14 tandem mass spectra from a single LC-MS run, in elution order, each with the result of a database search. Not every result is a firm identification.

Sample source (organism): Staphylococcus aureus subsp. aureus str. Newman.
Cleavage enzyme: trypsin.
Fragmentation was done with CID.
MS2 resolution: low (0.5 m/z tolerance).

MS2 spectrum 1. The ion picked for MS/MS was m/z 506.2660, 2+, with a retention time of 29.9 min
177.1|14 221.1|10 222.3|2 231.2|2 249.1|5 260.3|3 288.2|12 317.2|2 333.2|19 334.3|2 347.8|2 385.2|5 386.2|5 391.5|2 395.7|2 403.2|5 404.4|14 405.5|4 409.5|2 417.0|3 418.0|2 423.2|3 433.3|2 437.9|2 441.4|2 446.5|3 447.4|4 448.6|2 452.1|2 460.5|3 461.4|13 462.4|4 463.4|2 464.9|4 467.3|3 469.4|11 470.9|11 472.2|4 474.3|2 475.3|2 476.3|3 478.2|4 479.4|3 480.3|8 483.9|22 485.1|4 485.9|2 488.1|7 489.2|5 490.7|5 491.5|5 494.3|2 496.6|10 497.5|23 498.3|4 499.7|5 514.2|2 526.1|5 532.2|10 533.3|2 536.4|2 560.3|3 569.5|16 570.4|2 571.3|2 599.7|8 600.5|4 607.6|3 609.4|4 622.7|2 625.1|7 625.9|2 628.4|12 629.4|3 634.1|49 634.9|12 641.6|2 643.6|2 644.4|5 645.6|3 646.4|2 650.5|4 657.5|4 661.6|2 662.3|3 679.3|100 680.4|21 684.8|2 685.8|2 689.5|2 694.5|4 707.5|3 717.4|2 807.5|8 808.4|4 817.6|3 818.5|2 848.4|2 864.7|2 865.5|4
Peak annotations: y3 +QQK (403.2), y4 +E (532.2), y5 +F (679.3), y6 +K (807.5), y6 2+ (404.4), b2 +(+57.02)-FK (333.2), b3 +F (480.3), b4 +E (609.4), b6 +QQ (865.5), y3-H2O (385.2), y3-NH3 (386.2), y5-NH3 (662.3), a1 (177.1), precursor-H2O 2+ (497.5), y4 M+1 (533.3), y5 M+1 (680.4), y6 M+1 (808.4)
Putative peptide: (+57.02)-FKFEQQK (fair, 80%); or none of these (speculative, 20%)

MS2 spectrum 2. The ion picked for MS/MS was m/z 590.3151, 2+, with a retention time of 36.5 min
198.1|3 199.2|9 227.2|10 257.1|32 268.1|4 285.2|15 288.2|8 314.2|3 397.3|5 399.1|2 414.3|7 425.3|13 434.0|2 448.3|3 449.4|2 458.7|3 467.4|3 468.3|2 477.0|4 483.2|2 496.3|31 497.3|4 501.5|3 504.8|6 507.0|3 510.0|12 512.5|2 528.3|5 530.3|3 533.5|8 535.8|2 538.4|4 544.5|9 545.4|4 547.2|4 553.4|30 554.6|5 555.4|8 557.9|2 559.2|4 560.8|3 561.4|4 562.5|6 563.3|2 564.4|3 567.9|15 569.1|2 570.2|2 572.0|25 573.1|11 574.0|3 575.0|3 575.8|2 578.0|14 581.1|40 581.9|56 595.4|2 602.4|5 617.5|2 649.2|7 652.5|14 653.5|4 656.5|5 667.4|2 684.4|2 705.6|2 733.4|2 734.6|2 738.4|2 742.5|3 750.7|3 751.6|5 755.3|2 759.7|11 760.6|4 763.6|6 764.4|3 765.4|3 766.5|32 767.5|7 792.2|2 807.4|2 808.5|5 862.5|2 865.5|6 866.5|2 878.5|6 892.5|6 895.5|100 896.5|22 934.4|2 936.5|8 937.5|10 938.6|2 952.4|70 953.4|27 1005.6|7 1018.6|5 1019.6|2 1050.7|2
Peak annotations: y2 +IR (288.2), y3 +H (425.3), y4 +A (496.3), y5 +V (595.4), y6 +G (652.5), y7 +N (766.5), y8 +E (895.5), b2 +(+57.02)-NI (285.2), b3 +E (414.3), b4 +N (528.3), b6 +GV (684.4), b8 +AH (892.5), b9 +I (1005.6), y8-NH3 (878.5), b2-NH3 (268.1), b3-NH3 (397.3), b6-NH3 (667.4), b7-NH3 (738.4), a2 (257.1), precursor-H2O 2+ (581.1), y4 M+1 (497.3), y6 M+1 (653.5), y7 M+1 (767.5), y8 M+1 (896.5)
Putative peptide: (+57.02)-NIENGVAHIR (tentative, 40%); or none of these (tentative, 60%)

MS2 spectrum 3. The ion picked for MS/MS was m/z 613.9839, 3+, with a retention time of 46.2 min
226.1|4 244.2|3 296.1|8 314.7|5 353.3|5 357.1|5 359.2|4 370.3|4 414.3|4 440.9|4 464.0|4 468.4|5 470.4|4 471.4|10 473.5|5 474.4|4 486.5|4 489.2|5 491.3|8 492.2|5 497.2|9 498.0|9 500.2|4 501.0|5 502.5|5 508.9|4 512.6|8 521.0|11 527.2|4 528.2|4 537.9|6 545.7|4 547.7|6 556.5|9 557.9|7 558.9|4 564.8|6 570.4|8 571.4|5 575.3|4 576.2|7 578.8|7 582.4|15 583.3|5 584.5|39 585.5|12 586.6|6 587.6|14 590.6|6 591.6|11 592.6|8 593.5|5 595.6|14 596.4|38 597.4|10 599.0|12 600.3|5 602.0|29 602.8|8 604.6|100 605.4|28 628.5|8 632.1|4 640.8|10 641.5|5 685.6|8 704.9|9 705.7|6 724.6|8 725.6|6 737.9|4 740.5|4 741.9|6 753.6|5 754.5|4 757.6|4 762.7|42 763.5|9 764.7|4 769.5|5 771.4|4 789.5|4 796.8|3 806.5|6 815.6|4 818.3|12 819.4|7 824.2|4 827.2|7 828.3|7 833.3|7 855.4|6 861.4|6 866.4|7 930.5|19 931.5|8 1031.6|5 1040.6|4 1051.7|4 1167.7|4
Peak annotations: y4 (491.3), y8 2+ (471.4), y10 +PE (1167.7), y10 2+ (584.5), y11 2+ +L (640.8), y12 2+ +K (704.9), y13 2+ +D (762.7), b6 (769.5), b8-H2O 2+ (497.2)
Putative peptide: WEDKLPELAEHTSKR picked at isotope +1 (firm, 99%)

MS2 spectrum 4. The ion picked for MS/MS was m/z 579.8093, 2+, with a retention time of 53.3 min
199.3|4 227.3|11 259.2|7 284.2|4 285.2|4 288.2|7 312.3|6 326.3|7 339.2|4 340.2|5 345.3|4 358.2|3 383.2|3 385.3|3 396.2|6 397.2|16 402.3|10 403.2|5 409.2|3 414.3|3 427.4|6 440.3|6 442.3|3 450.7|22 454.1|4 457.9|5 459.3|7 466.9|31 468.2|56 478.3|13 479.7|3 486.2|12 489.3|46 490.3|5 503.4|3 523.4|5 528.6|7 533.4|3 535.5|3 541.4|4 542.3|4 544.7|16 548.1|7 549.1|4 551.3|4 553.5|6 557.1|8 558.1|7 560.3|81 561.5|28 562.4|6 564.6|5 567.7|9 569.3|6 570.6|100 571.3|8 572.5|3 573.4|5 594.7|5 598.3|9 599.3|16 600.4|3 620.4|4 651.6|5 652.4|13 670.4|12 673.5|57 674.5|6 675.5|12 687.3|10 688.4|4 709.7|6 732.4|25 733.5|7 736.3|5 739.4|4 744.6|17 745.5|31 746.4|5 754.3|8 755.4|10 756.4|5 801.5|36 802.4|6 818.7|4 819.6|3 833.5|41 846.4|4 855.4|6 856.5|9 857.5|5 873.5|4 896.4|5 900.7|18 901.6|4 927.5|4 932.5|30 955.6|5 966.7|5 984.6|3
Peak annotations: y2 +IR (288.2), y3 +N (402.3), y4 +S (489.3), y5 +A (560.3), y6 +L (673.5), y8 +GA (801.5), y9 +V (900.7), b2 +EQ(+0.98) (259.2), b3 +V (358.2), b5 +GA (486.2), b6 +L (599.3), b7 +A (670.4), b10 +SNI (984.6), y3-NH3 (385.3), y5-H2O (542.3), b3-H2O (340.2), b4-H2O (397.2), b5-H2O (468.2), b7-H2O (652.4), b8-H2O (739.4), precursor-H2O 2+ (570.6), y4 M+1 (490.3), y5 M+1 (561.5), b6 M+1 (600.4), y6 M+1 (674.5), y8 M+1 (802.4), y9 M+1 (901.6)
Putative peptide: EQ(+0.98)VGALASNIR (firm, 98%)

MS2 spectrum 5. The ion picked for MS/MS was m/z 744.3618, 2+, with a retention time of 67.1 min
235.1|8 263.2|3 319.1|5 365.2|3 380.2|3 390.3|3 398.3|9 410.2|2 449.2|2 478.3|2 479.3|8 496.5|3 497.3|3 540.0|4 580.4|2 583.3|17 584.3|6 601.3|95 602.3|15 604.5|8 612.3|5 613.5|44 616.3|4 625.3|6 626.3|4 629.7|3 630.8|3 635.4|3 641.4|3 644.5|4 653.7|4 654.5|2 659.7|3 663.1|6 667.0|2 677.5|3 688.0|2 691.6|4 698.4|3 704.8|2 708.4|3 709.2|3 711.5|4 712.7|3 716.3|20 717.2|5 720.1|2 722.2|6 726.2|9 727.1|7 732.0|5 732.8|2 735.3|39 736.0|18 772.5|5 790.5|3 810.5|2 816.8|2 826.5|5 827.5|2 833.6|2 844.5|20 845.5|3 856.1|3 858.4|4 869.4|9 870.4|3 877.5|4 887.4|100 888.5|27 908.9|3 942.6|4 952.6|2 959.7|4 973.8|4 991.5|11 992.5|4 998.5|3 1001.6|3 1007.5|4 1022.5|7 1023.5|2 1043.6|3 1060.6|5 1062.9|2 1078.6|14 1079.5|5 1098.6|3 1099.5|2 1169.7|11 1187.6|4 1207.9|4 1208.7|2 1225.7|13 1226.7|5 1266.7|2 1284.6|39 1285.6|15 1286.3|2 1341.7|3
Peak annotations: y4 (390.3), y6 +PN (601.3), y7 +D (716.3), y8 +K (844.5), y9 +F (991.5), y10 +S (1078.6), y11 +F (1225.7), y11 2+ (613.5), b2 +YV (263.2), b3 +F (410.2), b4 +S (497.3), b5 +F (644.5), b6 +K (772.5), b7 +D (887.4), b9 +PN (1098.6), b10 +A (1169.7), b11 +N(+0.98) (1284.6), b12 +G (1341.7), y6-H2O (583.3), y7-H2O (698.4), y8-H2O (826.5), y10-H2O (1060.6), y11-H2O 2+ (604.5), b4-H2O (479.3), b7-H2O (869.4), a2 (235.1), a5 (616.3), precursor-H2O 2+ (735.3), y6 M+1 (602.3), y7 M+1 (717.2), y8 M+1 (845.5), b7 M+1 (888.5), y9 M+1 (992.5), y10 M+1 (1079.5), b9 M+1 (1099.5), y11 M+1 (1226.7), b11 M+1 (1285.6)
Putative peptide: YVFSFKDPNAN(+0.98)GK (firm, 99%)

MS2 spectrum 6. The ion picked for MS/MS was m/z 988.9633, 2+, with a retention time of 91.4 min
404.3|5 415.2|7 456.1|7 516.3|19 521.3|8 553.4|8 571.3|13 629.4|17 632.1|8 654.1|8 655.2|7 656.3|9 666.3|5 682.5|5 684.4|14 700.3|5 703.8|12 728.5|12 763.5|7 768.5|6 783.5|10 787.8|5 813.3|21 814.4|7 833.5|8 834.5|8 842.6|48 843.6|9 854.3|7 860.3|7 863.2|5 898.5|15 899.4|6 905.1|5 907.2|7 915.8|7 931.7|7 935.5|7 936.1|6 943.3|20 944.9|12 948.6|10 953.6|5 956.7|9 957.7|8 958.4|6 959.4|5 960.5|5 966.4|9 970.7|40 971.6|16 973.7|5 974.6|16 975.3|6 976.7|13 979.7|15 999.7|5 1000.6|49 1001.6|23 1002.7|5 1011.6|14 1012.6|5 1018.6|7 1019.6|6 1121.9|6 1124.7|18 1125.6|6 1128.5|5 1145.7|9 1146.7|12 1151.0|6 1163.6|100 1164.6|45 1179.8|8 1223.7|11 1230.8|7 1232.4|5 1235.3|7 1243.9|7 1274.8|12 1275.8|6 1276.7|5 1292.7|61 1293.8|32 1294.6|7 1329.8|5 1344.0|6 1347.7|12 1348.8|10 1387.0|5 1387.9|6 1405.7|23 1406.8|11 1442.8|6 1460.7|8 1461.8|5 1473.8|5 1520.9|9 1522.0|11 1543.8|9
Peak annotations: y3 +MHK (415.2), y4 +T (516.3), y5 +L (629.4), y6 +V (728.5), y9 +GTN (1000.6), y10 +Y (1163.6), y11 +E (1292.7), y12 +L (1405.7), y13 +D (1520.9), b4 (571.3), b5 +L (684.4), b6 +E (813.3), b11 (1347.7), b12 +L (1460.7), y10-NH3 (1146.7), b4-H2O (553.4), b5-H2O (666.3), b7-H2O (958.4), a5 (656.3), y7 or y14 2+ (842.6), precursor-H2O 2+ (979.7), b6 M+1 (814.4), y9 M+1 (1001.6), y10 M+1 (1164.6), y11 M+1 (1293.8), b11 M+1 (1348.8), y12 M+1 (1406.8), b12 M+1 (1461.8)
Putative peptide: YEYDLEYGTNVLTMHK picked at isotope +1 (firm, 99%)

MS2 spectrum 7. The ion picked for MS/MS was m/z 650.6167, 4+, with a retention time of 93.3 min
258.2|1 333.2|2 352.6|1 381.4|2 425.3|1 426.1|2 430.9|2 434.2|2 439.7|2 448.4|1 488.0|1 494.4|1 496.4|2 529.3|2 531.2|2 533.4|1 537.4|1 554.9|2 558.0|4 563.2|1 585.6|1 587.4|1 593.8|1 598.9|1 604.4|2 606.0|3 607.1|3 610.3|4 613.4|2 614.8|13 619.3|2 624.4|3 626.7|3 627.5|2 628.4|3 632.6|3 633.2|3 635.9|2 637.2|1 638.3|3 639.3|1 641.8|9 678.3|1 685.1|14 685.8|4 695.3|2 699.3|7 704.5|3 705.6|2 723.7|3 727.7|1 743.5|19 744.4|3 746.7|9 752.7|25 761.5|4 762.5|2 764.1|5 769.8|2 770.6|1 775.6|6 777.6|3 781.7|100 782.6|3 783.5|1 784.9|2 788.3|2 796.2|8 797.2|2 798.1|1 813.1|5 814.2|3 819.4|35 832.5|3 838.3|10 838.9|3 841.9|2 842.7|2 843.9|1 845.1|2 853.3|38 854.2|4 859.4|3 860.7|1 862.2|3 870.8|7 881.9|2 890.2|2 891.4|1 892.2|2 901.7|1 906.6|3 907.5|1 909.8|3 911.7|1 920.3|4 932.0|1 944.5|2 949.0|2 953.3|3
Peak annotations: y6 (704.5), y7 +G (761.5), y14 2+ (746.7), y15 2+ +V (796.2), y16 2+ +N (853.3), y18 2+ +SL (953.3), b5 (695.3), y7-H2O (743.5), y6 M+1 (705.6), y7 M+1 (762.5)
Putative peptide: (+57.02)-FKYAQSLNVNAHPVIVGPITFVK (tentative, 55%); or FK(+57.02)YAQSLNVNAHPVIVGPITFVK (speculative, 15%); or none of these (speculative, 30%)

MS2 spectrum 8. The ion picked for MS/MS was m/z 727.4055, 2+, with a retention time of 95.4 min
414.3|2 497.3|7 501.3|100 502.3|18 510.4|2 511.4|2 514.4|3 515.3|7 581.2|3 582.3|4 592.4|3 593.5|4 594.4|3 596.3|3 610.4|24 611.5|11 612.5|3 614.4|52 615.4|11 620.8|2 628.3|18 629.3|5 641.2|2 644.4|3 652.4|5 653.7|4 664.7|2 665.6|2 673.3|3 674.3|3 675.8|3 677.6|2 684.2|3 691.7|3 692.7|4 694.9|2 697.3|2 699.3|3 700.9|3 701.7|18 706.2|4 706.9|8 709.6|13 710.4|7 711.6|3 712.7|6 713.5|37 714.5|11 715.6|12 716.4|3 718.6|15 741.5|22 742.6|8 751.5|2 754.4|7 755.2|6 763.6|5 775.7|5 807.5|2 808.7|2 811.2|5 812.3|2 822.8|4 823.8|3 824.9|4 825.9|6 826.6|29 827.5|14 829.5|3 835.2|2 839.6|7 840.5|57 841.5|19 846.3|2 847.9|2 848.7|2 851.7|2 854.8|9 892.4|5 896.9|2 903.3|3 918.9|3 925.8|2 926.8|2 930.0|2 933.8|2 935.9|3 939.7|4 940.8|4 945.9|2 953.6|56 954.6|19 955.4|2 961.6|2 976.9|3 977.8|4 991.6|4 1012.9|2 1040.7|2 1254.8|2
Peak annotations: y4 (501.3), y5 +I (614.4), y6 +V (713.5), y7 +I (826.6), y9 +TL (1040.7), y11 +VD (1254.8), b4 (414.3), b5 +T (515.3), b6 +L (628.3), b7 +I (741.5), b8 +V (840.5), b9 +I (953.6), y5-H2O (596.3), b5-H2O (497.3), b6-H2O (610.4), precursor-H2O 2+ (718.6), y4 M+1 (502.3), b6-H2O M+1 (611.5), y5 M+1 (615.4), b6 M+1 (629.3), y6 M+1 (714.5), b7 M+1 (742.6), y7 M+1 (827.5), b8 M+1 (841.5), b9 M+1 (954.6)
Putative peptide: (+57.02)-AAVDTLIVIPNDR (fair, 70%); or none of these (speculative, 30%)

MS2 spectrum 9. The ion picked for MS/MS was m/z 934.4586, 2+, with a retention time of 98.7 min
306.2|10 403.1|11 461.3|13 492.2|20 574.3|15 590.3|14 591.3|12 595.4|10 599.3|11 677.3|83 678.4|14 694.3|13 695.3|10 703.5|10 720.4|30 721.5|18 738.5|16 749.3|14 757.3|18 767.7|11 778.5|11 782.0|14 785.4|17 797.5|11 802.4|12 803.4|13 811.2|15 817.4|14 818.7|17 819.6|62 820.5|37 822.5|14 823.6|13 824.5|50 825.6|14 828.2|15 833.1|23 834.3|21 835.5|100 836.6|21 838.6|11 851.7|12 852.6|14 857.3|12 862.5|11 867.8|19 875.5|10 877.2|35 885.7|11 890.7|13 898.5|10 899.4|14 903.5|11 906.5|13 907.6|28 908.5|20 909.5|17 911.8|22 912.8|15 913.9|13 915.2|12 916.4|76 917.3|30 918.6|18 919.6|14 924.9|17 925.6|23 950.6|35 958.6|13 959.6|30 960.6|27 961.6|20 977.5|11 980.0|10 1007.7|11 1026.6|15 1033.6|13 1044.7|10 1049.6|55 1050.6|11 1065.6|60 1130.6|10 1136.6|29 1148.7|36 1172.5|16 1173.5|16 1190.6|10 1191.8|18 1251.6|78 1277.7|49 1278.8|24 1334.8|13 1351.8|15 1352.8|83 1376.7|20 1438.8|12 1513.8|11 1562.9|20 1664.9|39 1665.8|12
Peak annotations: y4 (461.3), y5 +E (590.3), y6 +S (677.3), y7 +F (824.5), y9 +QL (1065.6), y10 +A (1136.6), y11 +N(+0.98) (1251.6), y12 +T (1352.8), b4 (403.1), b8 (803.4), b10 +QL (1044.7), b11 +F (1191.8), b6-H2O (599.3), b8-H2O (785.4), b10-H2O (1026.6), b11-H2O (1173.5), a9 (903.5), precursor-H2O 2+ (925.6), y6 M+1 (678.4), y7 M+1 (825.6)
Putative peptide: SSIDITN(+0.98)AQLFSETQGR (good, 90%); or SSIDITN(+0.98)ALQFSETQGR (speculative, 5%)

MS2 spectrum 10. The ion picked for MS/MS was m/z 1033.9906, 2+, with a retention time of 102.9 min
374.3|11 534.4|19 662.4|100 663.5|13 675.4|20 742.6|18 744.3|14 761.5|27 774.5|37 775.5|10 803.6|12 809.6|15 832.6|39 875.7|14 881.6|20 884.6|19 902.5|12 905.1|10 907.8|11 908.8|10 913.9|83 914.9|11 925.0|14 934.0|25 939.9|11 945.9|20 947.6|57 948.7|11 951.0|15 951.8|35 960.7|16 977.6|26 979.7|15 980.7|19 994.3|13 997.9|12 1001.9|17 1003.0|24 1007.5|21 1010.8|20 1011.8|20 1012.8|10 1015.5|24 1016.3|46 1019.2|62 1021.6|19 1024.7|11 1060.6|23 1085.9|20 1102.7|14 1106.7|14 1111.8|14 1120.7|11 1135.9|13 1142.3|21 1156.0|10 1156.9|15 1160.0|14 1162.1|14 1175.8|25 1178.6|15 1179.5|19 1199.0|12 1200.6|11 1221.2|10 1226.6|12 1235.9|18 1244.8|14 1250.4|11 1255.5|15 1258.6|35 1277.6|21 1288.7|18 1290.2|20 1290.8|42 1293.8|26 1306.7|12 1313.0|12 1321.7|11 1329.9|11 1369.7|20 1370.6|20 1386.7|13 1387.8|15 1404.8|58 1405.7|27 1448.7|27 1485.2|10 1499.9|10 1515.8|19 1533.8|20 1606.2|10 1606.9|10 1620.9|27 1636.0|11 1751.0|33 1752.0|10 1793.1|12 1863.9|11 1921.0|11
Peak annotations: y4 (374.3), y7 +GAC(+57.02) (662.4), y8 +V (761.5), y9 +A (832.6), y10 +D (947.6), y11 +I (1060.6), y12 +D (1175.8), y13 +N(+0.98) (1290.8), y14 +N (1404.8), y16 +SE (1620.9), y17 2+ +F (884.6), y19 2+ +SV (977.6), b6 (663.5), b9 +NN(+0.98)D (1007.5), b10 +I (1120.7), b12 +DA (1306.7), b17 (1793.1), b19 +GA (1921.0), b10-H2O (1102.7), b12-H2O (1288.7), b13-H2O (1387.8), y5 or b5 (534.4), b15-H2O or y15-H2O (1515.8), y15 or b15 (1533.8), y10 M+1 (948.7)
Putative peptide: ISVFSENN(+0.98)DIDAVGAC(+57.02)VGAK (good, 85%); or ISVFSEN(+0.98)NDIDAVGAC(+57.02)VGAK (speculative, 15%)

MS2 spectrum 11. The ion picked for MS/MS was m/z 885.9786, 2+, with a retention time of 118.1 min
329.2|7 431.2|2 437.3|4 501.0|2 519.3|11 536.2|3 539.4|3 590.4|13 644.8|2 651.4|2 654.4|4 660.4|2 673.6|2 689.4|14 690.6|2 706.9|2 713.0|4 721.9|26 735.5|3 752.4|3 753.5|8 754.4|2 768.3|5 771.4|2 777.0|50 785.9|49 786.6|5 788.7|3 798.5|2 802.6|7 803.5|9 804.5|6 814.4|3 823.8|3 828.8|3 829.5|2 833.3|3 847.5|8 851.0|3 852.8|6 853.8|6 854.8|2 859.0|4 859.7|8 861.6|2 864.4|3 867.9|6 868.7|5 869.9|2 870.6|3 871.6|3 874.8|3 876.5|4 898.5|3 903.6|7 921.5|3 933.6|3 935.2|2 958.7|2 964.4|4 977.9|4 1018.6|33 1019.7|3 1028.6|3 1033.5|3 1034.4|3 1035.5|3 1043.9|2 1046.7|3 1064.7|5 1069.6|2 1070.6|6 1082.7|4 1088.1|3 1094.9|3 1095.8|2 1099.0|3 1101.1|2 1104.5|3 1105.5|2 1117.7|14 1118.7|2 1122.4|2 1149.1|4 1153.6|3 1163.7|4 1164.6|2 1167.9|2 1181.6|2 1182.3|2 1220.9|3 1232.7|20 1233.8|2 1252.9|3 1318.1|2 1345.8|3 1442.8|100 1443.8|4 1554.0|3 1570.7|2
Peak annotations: y4 (519.3), y5 +A (590.4), y6 +V (689.4), y7 +I (802.6), y8 +T (903.6), y9 +D (1018.6), y10 +V (1117.7), y11 +D (1232.7), y12 +I (1345.8), y13 +P (1442.8), y13 2+ (721.9), y14 2+ +Q (785.9), b3 +TVQ (329.2), b5 +PI (539.4), b6 +D (654.4), b7 +V (753.5), b10 +DTI (1082.7), b12 +VA (1252.9), y14-H2O 2+ (777.0), b7-H2O (735.5), b11-H2O (1163.7), y6 M+1 (690.6), b7 M+1 (754.4), y9 M+1 (1019.7), y10 M+1 (1118.7), y11 M+1 (1233.8), y13 M+1 (1443.8)
Putative peptide: TVQPIDVDTIVASVE(+57.02)K (tentative, 55%); or TVQPIDVDTIVASVEK(+57.02) (speculative, 15%); or none of these (speculative, 30%)

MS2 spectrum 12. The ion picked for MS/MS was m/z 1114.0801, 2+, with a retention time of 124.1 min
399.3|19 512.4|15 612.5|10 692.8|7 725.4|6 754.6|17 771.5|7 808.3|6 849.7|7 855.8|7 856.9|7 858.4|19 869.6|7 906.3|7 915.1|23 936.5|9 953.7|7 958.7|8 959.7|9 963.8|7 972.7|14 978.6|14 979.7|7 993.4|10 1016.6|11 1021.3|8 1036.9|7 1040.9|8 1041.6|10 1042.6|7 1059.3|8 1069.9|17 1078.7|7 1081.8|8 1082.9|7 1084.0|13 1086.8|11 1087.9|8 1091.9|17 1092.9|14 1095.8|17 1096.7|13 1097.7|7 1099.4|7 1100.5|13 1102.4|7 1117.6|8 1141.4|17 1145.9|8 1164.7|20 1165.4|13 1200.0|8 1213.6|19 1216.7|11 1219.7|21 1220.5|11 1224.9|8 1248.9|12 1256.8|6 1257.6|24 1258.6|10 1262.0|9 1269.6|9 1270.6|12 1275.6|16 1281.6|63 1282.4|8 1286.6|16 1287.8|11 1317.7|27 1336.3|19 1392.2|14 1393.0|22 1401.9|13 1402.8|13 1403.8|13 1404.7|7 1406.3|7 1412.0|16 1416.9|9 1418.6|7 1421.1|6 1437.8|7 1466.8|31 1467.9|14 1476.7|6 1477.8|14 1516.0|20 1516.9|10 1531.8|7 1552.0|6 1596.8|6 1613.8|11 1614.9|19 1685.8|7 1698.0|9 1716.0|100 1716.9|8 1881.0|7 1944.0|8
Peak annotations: y7 (754.6), y8 +D (869.6), y9 +F (1016.6), y10 +T (1117.6), y11 +V (1216.7), y12 +T (1317.7), y13 +V (1416.9), y14 +D (1531.8), y16 +PS (1716.0), y17 2+ +I (915.1), y18 +D (1944.0), y18 2+ (972.7), b3 +(+57.02)-IID (399.3), b4 +I (512.4), b17 (1881.0), y16 M+1 (1716.9)
Putative peptide: (+57.02)-IIDIPSDVTVTFDGNHVTVK (fair, 70%); or none of these (speculative, 30%)

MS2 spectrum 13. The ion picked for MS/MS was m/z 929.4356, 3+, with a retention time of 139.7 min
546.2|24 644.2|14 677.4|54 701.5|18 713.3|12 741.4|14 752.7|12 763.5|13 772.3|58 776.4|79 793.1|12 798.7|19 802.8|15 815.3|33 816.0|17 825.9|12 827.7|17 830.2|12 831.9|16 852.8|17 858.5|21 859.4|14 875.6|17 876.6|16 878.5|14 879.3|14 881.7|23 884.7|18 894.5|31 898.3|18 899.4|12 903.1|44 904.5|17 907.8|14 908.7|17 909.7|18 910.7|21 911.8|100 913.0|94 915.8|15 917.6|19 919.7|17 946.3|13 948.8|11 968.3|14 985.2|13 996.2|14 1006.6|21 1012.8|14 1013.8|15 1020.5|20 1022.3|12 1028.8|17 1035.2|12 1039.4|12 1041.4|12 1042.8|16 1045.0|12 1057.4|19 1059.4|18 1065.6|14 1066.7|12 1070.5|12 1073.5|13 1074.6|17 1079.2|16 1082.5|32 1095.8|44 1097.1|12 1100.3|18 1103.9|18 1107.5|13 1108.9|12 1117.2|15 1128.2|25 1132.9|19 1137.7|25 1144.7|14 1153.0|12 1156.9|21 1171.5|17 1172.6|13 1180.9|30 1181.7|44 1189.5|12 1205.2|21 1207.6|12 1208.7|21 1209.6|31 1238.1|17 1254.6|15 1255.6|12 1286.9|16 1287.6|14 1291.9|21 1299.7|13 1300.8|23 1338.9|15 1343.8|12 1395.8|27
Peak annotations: y7 (701.5), y8 +A (772.3), y9 +F (919.7), y10 +S (1006.6), y11 +M (1137.7), y15 2+ (763.5), y18 2+ +IDH (946.3), y24 2+ (1300.8)
Putative peptide: VSGDYFNLIDHN(+0.98)DGTMSFAVADVIGK (good, 85%); or VSGDYFN(+0.98)LIDHNDGTMSFAVADVIGK (speculative, 5%)

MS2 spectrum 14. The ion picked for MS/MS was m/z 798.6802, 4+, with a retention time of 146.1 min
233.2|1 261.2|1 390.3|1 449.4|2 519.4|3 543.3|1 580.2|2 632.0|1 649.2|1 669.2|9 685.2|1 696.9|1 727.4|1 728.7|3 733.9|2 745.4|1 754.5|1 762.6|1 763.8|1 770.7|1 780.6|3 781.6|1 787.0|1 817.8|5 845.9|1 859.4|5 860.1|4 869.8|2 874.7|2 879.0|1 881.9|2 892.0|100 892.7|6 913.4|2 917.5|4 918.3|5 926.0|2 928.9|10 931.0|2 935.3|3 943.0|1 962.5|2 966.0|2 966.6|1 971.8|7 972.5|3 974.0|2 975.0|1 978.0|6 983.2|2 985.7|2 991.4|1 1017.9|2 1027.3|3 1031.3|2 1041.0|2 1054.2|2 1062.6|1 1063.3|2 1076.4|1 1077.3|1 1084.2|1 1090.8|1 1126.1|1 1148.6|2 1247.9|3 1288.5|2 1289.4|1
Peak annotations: y15 2+ (869.8), y15 3+ (580.2), y18 2+ +AIL (1017.9), y23 2+ (1288.5), y23 3+ (859.4), y24 3+ +P (892.0), b4 (519.4), y25-H2O 3+ or y25-NH3 3+ (928.9)
Putative peptide: FLEEPPDNTIAILLSTKPEQILDTIHSR picked at isotope +1 (tentative, 60%); or none of these (tentative, 40%)